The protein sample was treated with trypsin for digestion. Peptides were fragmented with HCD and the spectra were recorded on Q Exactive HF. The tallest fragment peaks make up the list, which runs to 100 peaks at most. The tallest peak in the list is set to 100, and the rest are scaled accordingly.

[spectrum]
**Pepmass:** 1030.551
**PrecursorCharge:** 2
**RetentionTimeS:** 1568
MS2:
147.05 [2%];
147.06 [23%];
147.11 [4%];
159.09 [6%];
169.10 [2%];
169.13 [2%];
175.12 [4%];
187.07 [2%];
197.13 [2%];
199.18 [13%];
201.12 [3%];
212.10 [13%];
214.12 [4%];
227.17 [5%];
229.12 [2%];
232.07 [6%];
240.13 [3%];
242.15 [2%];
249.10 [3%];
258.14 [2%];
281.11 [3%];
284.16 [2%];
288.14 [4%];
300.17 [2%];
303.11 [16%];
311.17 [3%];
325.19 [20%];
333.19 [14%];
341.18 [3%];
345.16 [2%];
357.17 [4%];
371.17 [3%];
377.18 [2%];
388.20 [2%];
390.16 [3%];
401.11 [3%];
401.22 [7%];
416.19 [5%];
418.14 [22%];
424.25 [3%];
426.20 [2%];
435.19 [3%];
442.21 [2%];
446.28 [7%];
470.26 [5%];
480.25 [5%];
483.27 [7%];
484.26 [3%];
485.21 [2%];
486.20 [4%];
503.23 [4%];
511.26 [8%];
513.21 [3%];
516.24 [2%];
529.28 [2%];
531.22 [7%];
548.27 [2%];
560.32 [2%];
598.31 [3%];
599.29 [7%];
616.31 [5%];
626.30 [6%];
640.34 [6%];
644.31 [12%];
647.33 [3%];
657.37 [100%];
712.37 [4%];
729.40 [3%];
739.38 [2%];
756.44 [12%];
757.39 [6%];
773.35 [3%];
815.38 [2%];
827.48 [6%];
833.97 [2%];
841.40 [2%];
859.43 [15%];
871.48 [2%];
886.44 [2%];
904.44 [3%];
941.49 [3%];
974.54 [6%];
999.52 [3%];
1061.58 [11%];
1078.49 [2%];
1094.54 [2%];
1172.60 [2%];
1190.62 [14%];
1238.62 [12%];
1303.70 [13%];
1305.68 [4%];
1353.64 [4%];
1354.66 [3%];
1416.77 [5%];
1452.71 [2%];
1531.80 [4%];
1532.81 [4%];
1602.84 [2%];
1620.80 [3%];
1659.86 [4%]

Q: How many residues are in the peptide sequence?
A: The peptide has 18 residues.

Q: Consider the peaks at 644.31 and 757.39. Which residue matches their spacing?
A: Spacing 113.08 -> leucine or isoleucine (L/I), residue mass 113.08.

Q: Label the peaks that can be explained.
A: 147.11 (y1) | 333.19 (y2) | 446.28 (y3) | 560.32 (y4) | 657.37 (y5) | 756.44 (y6) | 827.48 (y7) | 974.54 (y8) | 1061.58 (y9) | 1190.62 (y10) | 1303.70 (y11) | 1416.77 (y12) | 1531.80 (y13) | 1602.84 (y14) | 1659.86 (y15) | 227.17 (b2) | 401.22 (b3) | 529.28 (b5) | 644.31 (b6) | 757.39 (b7) | 999.52 (b9) | 640.34 (y5-17) | 1172.60 (y10-18) | 511.26 (b5-18) | 626.30 (b6-18) | 739.38 (b7-18) | 199.18 (a2) | 616.31 (a6) | 729.40 (a7) | 169.13 (int VP-28) | 187.07 (int AD) | 197.13 (int VP) | 201.12 (int DL-28) | 212.10 (int PN) | 229.12 (int DL) | 232.07 (int C(pam)G) | 288.14 (int LC(pam)) | 300.17 (int LW) | 303.11 (int C(pam)GA) | 311.17 (int VPN) | 325.19 (int PNL) | 345.16 (int LC(pam)G) | 357.17 (int GADL) | 416.19 (int LC(pam)GA) | 418.14 (int C(pam)GAD) | 424.25 (int VPNL) | 435.19 (int ESFA) | 159.09 (immonium W) | 1532.81 (y13 13C)

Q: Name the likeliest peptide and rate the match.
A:
1) LLC(pam)GADLLESFAVPNLWK (very likely, 90%)

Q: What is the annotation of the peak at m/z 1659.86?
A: The peak at m/z 1659.86 is the ion y15, which here means the last 15 residues (GADLLESFAVPNLWK), charge 1+.

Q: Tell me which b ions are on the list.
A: b2, b3, b5, b6, b7 and b9.

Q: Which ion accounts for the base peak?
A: That peak, m/z 657.37, is y5: the last 5 residues (PNLWK), charge 1+.

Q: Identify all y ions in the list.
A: y1, y2, y3, y4, y5, y6, y7, y8, y9, y10, y11, y12, y13, y14 and y15.